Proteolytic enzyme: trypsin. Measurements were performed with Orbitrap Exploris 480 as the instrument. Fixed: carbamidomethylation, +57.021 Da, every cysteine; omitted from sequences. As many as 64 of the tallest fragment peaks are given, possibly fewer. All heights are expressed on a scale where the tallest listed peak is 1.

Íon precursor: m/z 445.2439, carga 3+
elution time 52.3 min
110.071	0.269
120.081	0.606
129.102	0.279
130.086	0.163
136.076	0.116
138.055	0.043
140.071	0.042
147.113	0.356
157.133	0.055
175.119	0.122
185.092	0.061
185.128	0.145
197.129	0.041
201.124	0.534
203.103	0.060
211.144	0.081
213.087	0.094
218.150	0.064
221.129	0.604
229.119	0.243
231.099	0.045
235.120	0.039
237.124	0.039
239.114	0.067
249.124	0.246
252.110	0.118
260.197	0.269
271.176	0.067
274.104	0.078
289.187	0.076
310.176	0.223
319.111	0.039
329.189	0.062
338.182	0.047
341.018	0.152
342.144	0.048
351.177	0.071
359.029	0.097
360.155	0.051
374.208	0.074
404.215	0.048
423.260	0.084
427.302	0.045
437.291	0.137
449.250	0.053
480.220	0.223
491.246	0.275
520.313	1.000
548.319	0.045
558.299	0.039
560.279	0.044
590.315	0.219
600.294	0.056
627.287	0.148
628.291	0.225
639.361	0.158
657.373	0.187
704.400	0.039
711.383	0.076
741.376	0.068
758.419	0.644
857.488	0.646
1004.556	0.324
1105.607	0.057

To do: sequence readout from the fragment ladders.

The precursor ion (m/z 445.2439, charge 3+) has a neutral mass of 1332.710 Da.

Starting from water plus a proton (19.018), the y series reads from the C-terminus:
y1 147.113: +128.095 = K
y2 310.176: +163.063 = Y
y3 423.260: +113.084 = L/I
y4 520.313: +97.053 = P
y5 657.373: +137.060 = H
y6 758.419: +101.046 = T
y7 857.488: +99.069 = V
y8 1004.556: +147.068 = F
y9 1105.607: +101.051 = T
Step from the last y ion to MH+: 228.11 = a gap (could be D + L/I, or E + V, or M + P, in either order)

That gives [228.11 Da]TFVTHPLYK; these steps do not settle the rest. L = Leu or Ile.

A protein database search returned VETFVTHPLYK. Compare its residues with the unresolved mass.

VE weighs 228.111, for the gap of 228.11.
Total: 1332.708 Da calculated, 1332.710 Da from the precursor.

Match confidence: almost certain
Peak annotations: [(147.113, "y1"), (310.176, "y2"), (423.260, "y3"), (520.313, "y4"), (657.373, "y5"), (329.189, "y5 2+"), (758.419, "y6"), (857.488, "y7"), (1004.556, "y8"), (1105.607, "y9"), (229.119, "b2"), (129.102, "y1-H2O"), (130.086, "y1-NH3"), (201.124, "a2"), (203.103, "internal ET-CO"), (211.144, "internal PL"), (213.087, "internal ET-H2O"), (221.129, "internal TF-CO"), (231.099, "internal ET"), (235.120, "internal HP"), (239.114, "internal TH"), (249.124, "internal TF"), (338.182, "internal VTH"), (374.208, "internal PLY"), (449.250, "internal THPL"), (110.071, "H immonium"), (120.081, "F immonium"), (136.076, "Y immonium")]